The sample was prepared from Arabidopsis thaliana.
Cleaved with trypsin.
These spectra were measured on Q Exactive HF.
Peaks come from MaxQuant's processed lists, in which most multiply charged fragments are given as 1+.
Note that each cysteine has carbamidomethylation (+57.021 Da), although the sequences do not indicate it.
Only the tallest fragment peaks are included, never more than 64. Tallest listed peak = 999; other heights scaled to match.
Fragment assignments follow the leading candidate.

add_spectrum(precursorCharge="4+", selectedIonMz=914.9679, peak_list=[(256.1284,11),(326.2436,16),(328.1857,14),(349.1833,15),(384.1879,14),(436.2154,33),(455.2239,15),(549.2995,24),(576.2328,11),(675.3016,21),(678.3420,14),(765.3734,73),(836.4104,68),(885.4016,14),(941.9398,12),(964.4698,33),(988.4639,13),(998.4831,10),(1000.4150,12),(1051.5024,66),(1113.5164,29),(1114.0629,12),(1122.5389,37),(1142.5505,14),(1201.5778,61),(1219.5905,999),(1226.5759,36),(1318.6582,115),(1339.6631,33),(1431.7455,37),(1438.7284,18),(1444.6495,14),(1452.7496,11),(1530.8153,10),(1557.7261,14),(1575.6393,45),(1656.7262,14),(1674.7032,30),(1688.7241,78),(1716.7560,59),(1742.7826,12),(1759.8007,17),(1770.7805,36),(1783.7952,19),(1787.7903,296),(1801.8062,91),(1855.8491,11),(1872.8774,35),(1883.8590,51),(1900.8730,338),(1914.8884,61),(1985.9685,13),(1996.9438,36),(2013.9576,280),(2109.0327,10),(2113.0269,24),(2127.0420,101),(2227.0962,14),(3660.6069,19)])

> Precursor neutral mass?
Neutral mass: 3655.842 Da; formula: (m/z − 1.00728) × 4.

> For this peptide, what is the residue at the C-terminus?
Arginine, R.

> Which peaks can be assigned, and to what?
y3 +SSR (349.1833) | y4 +S (436.2154) | y5 +I (549.2995) | y6 +E (678.3420) | y7 +S (765.3734) | y8 +A (836.4104) | y9 +Q (964.4698) | y10 +S (1051.5024) | y11 +A (1122.5389) | y12 +P (1219.5905) | y13 +V (1318.6582) | y14 +I (1431.7455) | y15 +V (1530.8153) | b3 +IVD (328.1857) | b6 +ESM (675.3016) | b9 +IAE (988.4639) | b15 (1716.7560) | b16 +A (1787.7903) | b17 +I (1900.8730) | b18 +L (2013.9576) | b19 +L (2127.0420) | y12-H2O (1201.5778) | b16-H2O^2 (885.4016) | b17-NH3 (1883.8590) | b17-H2O^2 (941.9398) | b18-NH3 (1996.9438) | b18-H2O^2 (998.4831) | b19-H2O (2109.0327) | a16 (1759.8007) | a17 (1872.8774) | a18 (1985.9685) | internal PAS (256.1284) | internal LLV (326.2436) | internal PASQ (384.1879) | internal PASQA (455.2239)

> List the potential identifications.
IVDESMIAEYAQHNDAILLVIVPASQASEISSSR
ID confidence: near certain